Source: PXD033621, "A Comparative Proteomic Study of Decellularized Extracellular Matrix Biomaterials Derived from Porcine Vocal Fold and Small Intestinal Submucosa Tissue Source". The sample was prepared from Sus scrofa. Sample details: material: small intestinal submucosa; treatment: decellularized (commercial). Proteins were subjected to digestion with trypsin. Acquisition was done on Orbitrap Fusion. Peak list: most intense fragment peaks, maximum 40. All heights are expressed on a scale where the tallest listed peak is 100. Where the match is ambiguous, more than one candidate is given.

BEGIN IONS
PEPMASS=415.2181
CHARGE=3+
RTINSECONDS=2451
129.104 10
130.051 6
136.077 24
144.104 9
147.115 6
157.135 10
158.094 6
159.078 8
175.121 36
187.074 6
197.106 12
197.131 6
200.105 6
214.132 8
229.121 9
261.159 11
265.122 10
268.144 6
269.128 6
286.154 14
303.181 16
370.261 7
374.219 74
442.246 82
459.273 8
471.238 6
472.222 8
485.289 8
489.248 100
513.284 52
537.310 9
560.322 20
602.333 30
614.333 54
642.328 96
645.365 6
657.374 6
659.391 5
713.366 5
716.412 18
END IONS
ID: GRLDAELDAQR
How sure: 0.99
Precursor error: +0.6 ppm
Cleavages seen: 8 of 10
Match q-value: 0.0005
Stretches of unproven order: G1-R2, L3-D4
Fragment ions: 489.248 y4, 642.328 b6, 442.246 b4, 374.219 y3, 614.333 a6, 513.284 b5, 175.121 y1, 602.333 y5, 303.181 y2, 286.154 y2-17, 197.106 b2-17, 229.121 internal LD, 214.132 b2, 159.078 internal DA-28, 472.222 y4-17, 485.289 a5, 158.094 y1-17, 200.105 internal AQ, 471.238 b9^2, 187.074 internal DA, 713.366 y6-18